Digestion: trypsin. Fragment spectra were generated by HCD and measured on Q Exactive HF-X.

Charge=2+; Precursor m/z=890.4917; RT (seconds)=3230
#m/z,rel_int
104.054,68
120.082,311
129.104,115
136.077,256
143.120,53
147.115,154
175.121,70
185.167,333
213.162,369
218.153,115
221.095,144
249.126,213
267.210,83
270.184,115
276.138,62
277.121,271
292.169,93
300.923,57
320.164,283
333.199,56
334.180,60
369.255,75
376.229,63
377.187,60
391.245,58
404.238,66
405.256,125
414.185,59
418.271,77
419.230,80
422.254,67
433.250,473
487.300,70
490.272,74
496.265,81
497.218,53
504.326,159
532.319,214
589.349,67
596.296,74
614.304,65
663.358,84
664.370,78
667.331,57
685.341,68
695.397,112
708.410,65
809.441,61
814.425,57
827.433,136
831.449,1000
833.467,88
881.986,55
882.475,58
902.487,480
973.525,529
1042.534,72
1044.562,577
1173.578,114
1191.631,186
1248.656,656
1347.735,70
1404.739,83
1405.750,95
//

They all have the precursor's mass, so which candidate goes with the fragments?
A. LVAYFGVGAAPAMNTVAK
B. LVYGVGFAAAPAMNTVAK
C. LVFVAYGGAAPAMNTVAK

(B)
A count of matched b and y ions gives 10 for A, 16 for B and 10 for C.

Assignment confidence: secure
Ion assignments:
147.115 → y(1)
218.153 → y(2)
418.271 → y(4)
663.358 → y(6)
831.449 → y(8)
902.487 → y(9)
973.525 → y(10)
1044.562 → y(11)
1191.631 → y(12)
1347.735 → y(14)
1404.739 → y(15)
213.162 → b(2)
376.229 → b(3)
433.250 → b(4)
532.319 → b(5)
1248.656 → b(13)
129.104 → y(1)-H2O
814.425 → y(8)-NH3
185.167 → a(2)
405.256 → a(4)
504.326 → a(5)
221.095 → int. YG
276.138 → int. GFA
320.164 → int. VYG
377.187 → int. YGVG
414.185 → int. PAMN
419.230 → int. VYGV
614.304 → int. PAMNTV
104.054 → Imm-M
120.082 → Imm-F
136.077 → Imm-Y
1405.750 → y(15) isotope